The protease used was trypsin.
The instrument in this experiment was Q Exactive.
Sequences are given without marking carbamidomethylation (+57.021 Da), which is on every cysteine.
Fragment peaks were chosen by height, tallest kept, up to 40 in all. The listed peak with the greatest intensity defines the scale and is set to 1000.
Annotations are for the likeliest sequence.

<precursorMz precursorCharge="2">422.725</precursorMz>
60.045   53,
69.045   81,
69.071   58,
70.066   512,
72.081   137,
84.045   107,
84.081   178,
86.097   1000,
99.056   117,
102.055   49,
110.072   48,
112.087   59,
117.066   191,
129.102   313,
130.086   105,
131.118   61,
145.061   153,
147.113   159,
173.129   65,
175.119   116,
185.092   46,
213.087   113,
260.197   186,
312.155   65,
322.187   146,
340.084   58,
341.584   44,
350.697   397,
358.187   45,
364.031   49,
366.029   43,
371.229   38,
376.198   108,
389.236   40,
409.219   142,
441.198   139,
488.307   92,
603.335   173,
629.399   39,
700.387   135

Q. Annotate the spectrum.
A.
147.113  y1 +K
260.197  y2 +L
389.236  y3 +E
488.307  y4 +V
603.335  y5 +D
700.387  y6 +P
350.697  y6++
145.061  b2 +GS
129.102  y1-H2O
130.086  y1-NH3
371.229  y3-H2O
117.066  a2
185.092  SP internal
213.087  PD internal
312.155  PDV internal
441.198  PDVE internal
60.045  Imm-S
70.066  Imm-P
72.081  Imm-V
84.045  Imm-E-H2O
84.081  Imm-K-NH3
86.097  Imm-L/I
102.055  Imm-E

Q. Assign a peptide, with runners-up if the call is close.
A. GSPDVELK, high